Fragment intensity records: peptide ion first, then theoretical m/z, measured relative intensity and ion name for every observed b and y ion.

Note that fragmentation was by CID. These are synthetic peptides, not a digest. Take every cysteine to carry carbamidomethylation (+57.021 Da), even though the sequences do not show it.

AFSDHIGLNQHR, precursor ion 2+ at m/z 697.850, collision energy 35
312.178 3 y2
419.238 2 y7^2
421.172 1 b4
440.236 5 y3
487.768 37 y8^2
545.281 7 y9^2
554.279 18 y4
558.231 21 b5
588.797 20 y10^2
662.331 6 y11^2
667.363 14 y5
671.315 44 b6
724.385 100 y6
728.336 6 b7
837.469 34 y7
841.420 11 b8
955.463 5 b9
974.528 8 y8
1083.522 5 b10
1089.555 2 y9
1176.587 4 y10
1220.581 10 b11

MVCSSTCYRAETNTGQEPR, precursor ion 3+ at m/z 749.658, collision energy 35
231.116 3 b2
272.172 3 y2
391.147 6 b3
401.214 1 y3
478.179 2 b4
516.241 1 y9^2
529.273 2 y4
573.230 3 b9^2
586.294 5 y5
608.749 2 b10^2
629.810 7 y11^2
673.270 31 b11^2
687.342 2 y6
711.342 3 y12^2
723.794 4 b12^2
791.357 7 y13^2
801.385 3 y7
826.289 1 b7
831.339 3 b14^2
841.881 15 y14^2
859.850 1 b15^2
885.397 16 y15^2
902.433 6 y8
923.879 1 b16^2
928.913 41 y16^2
988.401 4 b17^2
1008.929 100 y17^2
1058.463 7 y18^2
1102.512 1 y10

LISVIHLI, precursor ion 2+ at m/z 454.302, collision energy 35
132.102 2 y1
227.175 37 b2
245.186 2 y2
314.207 3 b3
341.218 5 y6^2
382.245 4 y3
388.755 73 b7^2
397.760 4 y7^2
413.276 3 b4
495.329 9 y4
526.360 1 b5
594.397 4 y5
663.419 2 b6
681.429 100 y6
776.503 21 b7
794.513 2 y7

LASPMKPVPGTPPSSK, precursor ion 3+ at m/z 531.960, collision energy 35
185.128 8 b2
258.145 3 y5^2
272.160 10 b3
385.706 77 y8^2
412.739 11 b8^2
418.230 1 y4
435.240 1 y9^2
461.265 3 b9^2
489.776 1 b10^2
500.254 4 b5
515.282 15 y5
540.299 4 b11^2
613.334 3 y12^2
616.330 3 y6
661.860 49 y13^2
673.352 7 y7
705.376 100 y14^2
740.895 6 y15^2
770.404 18 y8
824.470 23 b8

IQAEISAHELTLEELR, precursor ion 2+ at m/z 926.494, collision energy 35
288.203 7 y2
313.187 3 b3
417.246 7 y3
425.725 2 b8^2
442.230 7 b4
546.288 11 y4
555.314 3 b5
570.306 3 y9^2
597.312 2 b11^2
642.346 2 b6
649.341 2 y11^2
659.372 12 y5
705.883 16 y12^2
713.383 3 b7
760.420 22 y6
770.404 12 y13^2
782.896 2 b14^2
805.923 49 y14^2
839.438 1 b15^2
850.442 25 b8
869.952 11 y15^2
873.504 29 y7
979.484 17 b9
1002.547 39 y8
1092.568 16 b10
1139.605 82 y9
1193.616 9 b11
1210.643 42 y10
1297.675 100 y11
1306.700 7 b12
1410.759 27 y12
1435.743 10 b13
1539.801 8 y13
1564.785 16 b14
1610.838 21 y14
1677.869 7 b15